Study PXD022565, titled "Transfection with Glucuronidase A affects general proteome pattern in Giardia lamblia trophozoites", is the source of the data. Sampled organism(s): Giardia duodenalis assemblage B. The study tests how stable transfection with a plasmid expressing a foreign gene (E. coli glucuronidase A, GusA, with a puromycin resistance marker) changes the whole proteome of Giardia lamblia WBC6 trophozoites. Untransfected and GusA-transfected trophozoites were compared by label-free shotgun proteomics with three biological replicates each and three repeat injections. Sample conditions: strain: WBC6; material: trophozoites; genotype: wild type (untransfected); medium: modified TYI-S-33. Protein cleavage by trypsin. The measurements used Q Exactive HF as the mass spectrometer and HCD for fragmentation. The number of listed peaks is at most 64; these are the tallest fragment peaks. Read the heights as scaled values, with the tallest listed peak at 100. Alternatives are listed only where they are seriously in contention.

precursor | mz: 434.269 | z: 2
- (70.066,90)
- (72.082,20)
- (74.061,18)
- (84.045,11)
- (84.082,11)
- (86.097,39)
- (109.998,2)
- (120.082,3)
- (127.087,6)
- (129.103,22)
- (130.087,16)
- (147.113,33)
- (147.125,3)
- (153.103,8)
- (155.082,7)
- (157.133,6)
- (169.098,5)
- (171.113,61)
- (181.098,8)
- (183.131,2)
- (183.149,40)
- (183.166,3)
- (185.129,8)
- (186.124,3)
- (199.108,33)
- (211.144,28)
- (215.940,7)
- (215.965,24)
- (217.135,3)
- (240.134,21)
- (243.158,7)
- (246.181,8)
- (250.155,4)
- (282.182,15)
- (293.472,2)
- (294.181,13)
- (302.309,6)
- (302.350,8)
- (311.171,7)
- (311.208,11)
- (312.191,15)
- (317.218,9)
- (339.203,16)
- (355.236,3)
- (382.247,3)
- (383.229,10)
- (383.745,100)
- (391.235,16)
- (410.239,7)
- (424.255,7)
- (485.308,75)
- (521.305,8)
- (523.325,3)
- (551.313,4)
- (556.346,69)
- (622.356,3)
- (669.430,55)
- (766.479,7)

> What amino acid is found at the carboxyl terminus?
Lysine (K)

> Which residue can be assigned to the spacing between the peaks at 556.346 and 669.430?
The gap equals 113.084 and corresponds to leucine or isoleucine (L/I), which has a residue mass of 113.084.

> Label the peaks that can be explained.
70.066 (immonium P) | 72.082 (immonium V) | 74.061 (a1) | 84.082 (immonium K-NH3) | 86.097 (immonium L/I) | 129.103 (y1-H2O) | 130.087 (y1-NH3) | 147.113 (y1) | 157.133 (int LA-CO) | 169.098 (int AP) | 171.113 (a2) | 181.098 (b2-H2O) | 183.149 (int PL-CO) | 185.129 (int LA) | 199.108 (b2) | 211.144 (int PL) | 240.134 (int APA) | 243.158 (y5++) | 246.181 (y2) | 282.182 (int PLA) | 294.181 (b3-H2O) | 311.171 (int APAA) | 312.191 (b3) | 317.218 (y3) | 339.203 (int PAAV) | 355.236 (a4) | 383.229 (b4) | 383.745 (y8++) | 485.308 (y5) | 521.305 (int PLAPAA) | 523.325 (a6) | 551.313 (b6) | 556.346 (y6) | 622.356 (b7) | 669.430 (y7) | 766.479 (y8)

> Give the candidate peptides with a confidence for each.
TPLAPAAVK, probability 99%

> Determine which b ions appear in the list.
b2, b3, b4, b6 and b7.

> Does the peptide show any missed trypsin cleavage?
No site was missed.

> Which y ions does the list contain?
y1, y2, y3, y5, y6, y7 and y8.